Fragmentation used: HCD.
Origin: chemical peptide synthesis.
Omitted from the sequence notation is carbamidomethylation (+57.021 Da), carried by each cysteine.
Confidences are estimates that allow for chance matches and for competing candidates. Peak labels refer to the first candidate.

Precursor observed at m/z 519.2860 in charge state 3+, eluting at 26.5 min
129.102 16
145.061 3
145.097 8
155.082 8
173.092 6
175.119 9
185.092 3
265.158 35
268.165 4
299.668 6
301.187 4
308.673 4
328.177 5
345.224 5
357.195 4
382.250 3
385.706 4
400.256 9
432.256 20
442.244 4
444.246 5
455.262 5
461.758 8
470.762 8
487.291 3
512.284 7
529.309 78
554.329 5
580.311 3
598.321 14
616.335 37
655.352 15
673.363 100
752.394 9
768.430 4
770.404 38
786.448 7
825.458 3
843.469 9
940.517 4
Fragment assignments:
  175.119 y1
  345.224 y3
  432.256 y4
  529.309 y5
  265.158 y5++
  673.363 y7
  786.448 y8
  843.469 y9
  173.092 b2
  301.187 b3
  400.256 b4
  487.291 b5
  616.335 b6
  357.195 b7++
  770.404 b8
  385.706 b8++
  442.244 b9++
  940.517 b10
  470.762 b10++
  512.284 y5-NH3
  655.352 y7-H2O
  328.177 y7-H2O++
  768.430 y8-H2O
  825.458 y9-H2O
  155.082 b2-H2O
  598.321 b6-H2O
  752.394 b8-H2O
  461.758 b10-H2O++
  145.097 a2
  145.061 int(GS)
  185.092 int(SP)
  268.165 int(PGL)
  444.246 int(KVSE)
Likeliest peptide: TAKVSEPGLGSPSGLR (very high, 99%)
Chemical formula: C66H114N20O23
Calculated monoisotopic mass: 1554.8366 Da
Measured neutral mass: 1554.836 Da